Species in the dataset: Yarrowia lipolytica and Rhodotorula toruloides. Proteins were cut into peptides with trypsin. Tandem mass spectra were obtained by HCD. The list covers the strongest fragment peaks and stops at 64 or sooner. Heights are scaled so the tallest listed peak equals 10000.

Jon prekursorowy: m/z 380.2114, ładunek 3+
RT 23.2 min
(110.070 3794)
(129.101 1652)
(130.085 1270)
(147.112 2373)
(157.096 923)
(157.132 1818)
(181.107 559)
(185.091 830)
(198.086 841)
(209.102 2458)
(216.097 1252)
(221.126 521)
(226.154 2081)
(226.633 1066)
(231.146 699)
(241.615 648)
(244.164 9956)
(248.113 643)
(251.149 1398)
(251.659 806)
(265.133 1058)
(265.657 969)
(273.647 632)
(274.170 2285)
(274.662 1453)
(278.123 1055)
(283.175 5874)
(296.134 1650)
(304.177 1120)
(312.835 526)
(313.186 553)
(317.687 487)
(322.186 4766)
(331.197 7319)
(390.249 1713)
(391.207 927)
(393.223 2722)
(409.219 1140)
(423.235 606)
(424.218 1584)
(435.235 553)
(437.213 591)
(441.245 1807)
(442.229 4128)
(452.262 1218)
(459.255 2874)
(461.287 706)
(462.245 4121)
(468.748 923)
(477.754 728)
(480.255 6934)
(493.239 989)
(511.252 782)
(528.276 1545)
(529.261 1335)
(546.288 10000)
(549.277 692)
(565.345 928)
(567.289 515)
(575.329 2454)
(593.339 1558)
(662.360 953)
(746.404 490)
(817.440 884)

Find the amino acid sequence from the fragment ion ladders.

Converting the precursor at m/z 380.2114 (3+) to neutral mass gives 1137.612 Da.

For the y series, read from the C-terminus and start from water plus a proton (19.018):
y1 147.112: +128.094 = K
y2 244.164: +97.052 = P
y3 331.197: +87.033 = S
y4 459.255: +128.058 = Q
y5 546.288: +87.033 = S
y7 746.404: +200.116 = perhaps L/I + S, or T + V (order unknown)
y8 817.440: +71.036 = A
From the final y ion to the whole peptide (MH+): 321.18 = unidentified residues

b ladder, read from the N-terminal end, beginning with a proton (1.007):
b ion 322.186: +321.179 = unidentified residues
b ion 393.223: +71.037 = A
b ion 480.255: +87.032 = S
b ion 593.339: +113.084 = L/I

Putting the steps together: [321.179 Da]ASLSQSPK. This is not a full sequence. I and L are not distinguished.

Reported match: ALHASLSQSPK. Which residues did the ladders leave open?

Gap 321.179 -> ALH (321.180)
Its calculated mass is 1137.614 Da, and the precursor gives 1137.612.

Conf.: confident, 99%
Marked peaks: 110.070 (H immonium) | 129.101 (y1-H2O) | 130.085 (y1-NH3) | 147.112 (y1) | 157.096 (y3-H2O^2) | 157.132 (a2) | 181.107 (int(HA-CO)) | 185.091 (int(SP)) | 198.086 (int(SQ-H2O)) | 209.102 (int(HA)) | 216.097 (int(SQ)) | 221.126 (y4-H2O^2) | 226.154 (y2-H2O) | 244.164 (y2) | 251.149 (int(LH)) | 265.133 (y5-NH3^2) | 273.647 (y5^2) | 278.123 (int(HAS-H2O)) | 296.134 (int(HAS)) | 304.177 (b3-H2O) | 313.186 (y3-H2O) | 322.186 (b3) | 331.197 (y3) | 393.223 (b4) | 409.219 (int(LHAS)) | 441.245 (y4-H2O) | 442.229 (y4-NH3) | 452.262 (a5) | 459.255 (y4) | 462.245 (b5-H2O) | 468.748 (y9-H2O^2) | 477.754 (y9^2) | 480.255 (b5) | 528.276 (y5-H2O) | 529.261 (y5-NH3) | 546.288 (y5) | 565.345 (a6) | 575.329 (b6-H2O) | 593.339 (b6) | 662.360 (b7-H2O) | 746.404 (y7) | 817.440 (y8)